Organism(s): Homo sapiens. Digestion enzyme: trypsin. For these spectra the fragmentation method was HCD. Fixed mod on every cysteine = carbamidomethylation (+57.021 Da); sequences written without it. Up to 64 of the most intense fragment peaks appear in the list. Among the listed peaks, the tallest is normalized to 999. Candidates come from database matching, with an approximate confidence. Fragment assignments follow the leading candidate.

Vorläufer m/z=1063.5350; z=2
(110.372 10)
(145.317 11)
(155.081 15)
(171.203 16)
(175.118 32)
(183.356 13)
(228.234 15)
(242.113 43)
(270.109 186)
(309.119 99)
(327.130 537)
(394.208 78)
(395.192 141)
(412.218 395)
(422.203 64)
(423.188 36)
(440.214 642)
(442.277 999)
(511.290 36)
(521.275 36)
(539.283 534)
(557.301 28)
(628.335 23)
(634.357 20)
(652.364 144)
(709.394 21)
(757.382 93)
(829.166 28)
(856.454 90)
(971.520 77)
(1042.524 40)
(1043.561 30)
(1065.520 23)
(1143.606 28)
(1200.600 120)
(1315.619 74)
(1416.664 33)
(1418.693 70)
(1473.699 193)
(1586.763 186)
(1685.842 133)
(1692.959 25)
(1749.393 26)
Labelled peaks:
175.118,y(1)+
442.277,y(4)+
557.301,y(5)+
628.335,y(6)+
757.382,y(7)+
856.454,y(8)+
1042.524,y(9)+
1200.600,y(11)+
270.109,internal DPG
First choice: [Acetyl]-DNGIVLGTNGTWVEADPGLR [90%]
Chemical formula: C92H144N26O32 | Monoisotopic mass: 2125.0440 Da | Intensity explained: 30% | Protein match: Carbohydrate sulfotransferase 6 (CHST6, Q9GZX3) | Residues: 221-240 | Species: Homo sapiens | Neutral mass: 2125.055 Da